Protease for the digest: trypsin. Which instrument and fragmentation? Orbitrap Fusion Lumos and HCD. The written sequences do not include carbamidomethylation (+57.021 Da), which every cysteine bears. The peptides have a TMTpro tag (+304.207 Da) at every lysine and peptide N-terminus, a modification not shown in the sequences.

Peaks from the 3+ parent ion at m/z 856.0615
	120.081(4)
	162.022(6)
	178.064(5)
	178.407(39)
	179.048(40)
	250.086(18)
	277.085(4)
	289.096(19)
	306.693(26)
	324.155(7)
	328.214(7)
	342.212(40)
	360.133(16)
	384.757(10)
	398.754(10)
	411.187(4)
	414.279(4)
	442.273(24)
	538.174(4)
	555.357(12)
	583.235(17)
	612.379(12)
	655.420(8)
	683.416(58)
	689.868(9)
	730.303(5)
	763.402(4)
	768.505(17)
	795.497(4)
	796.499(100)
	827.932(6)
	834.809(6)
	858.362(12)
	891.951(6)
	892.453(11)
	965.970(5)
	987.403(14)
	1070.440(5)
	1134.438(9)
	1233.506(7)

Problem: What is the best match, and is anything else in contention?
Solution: HLGAIPPESGDFQEM(+15.99)VCQAC, 99%

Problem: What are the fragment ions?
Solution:
immonium F 120.081
y1 179.048
y2 250.086
int. EM(+15.99) 277.085
int. CQ 289.096
b3^2 306.693
int. PPE 324.155
b4^2 342.212
y3-H2O 360.133
b5^2 398.754
int. PPES 411.187
a1 414.279
b1 442.273
y4 538.174
b2 555.357
int. PPESGD 583.235
b3 612.379
a4 655.420
b4 683.416
b11^2 689.868
b12^2 763.402
a5 768.505
b5 796.499
b14^2 891.951
b14^2 iso1 892.453